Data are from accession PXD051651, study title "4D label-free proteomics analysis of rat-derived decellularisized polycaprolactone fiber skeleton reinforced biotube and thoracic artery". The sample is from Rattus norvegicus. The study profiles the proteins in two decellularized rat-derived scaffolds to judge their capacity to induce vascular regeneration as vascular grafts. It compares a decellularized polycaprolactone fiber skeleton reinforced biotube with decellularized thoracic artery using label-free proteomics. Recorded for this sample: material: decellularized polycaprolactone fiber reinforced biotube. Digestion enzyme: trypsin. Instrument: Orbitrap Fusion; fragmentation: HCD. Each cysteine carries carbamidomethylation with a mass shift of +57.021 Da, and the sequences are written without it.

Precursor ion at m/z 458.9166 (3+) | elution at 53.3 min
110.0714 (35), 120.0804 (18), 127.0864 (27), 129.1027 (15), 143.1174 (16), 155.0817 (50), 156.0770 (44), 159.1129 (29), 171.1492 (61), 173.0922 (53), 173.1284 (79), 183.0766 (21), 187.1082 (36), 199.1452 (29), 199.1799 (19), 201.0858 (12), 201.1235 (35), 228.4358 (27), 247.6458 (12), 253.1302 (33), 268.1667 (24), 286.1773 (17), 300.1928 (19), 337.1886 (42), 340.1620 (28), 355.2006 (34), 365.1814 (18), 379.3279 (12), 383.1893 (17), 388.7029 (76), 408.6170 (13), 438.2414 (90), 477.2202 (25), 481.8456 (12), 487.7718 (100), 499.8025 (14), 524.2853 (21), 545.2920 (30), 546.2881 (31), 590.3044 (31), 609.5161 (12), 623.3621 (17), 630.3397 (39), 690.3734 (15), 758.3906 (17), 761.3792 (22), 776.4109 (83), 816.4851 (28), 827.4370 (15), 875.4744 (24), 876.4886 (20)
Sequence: EASIVVSVLHSPH (very high)
Modified residues: none
Elemental formula: C61H99N17O19
Theoretical neutral mass: 1373.7303 Da
Share of listed intensity explained: 64%
Bonds covered: 9 of 12
Source protein: Heparan sulfate proteoglycan 2 (Hspg2, F1LTJ5)
Species: Rattus norvegicus
Observed mass: 1373.728 Da
Termini: one end was not made by the enzyme
Matched peaks:
- y1, 156.0770
- y2, 253.1302
- y3, 340.1620
- y4, 477.2202
- y5, 590.3044
- y7, 776.4109
- y7²⁺, 388.7029
- y8, 875.4744
- y8²⁺, 438.2414
- y9²⁺, 487.7718
- b2, 201.0858
- y7-H2O, 758.3906
- b2-H2O, 183.0766
- b4-H2O, 383.1893
- a2, 173.0922
- internal VS-CO, 159.1129
- internal VV-CO, 171.1492
- internal SI-CO, 173.1284
- internal VS, 187.1082
- internal VV, 199.1452
- internal SI, 201.1235
- internal VVS-H2O, 268.1667
- internal VVS, 286.1773
- internal SIV, 300.1928
- H immonium, 110.0714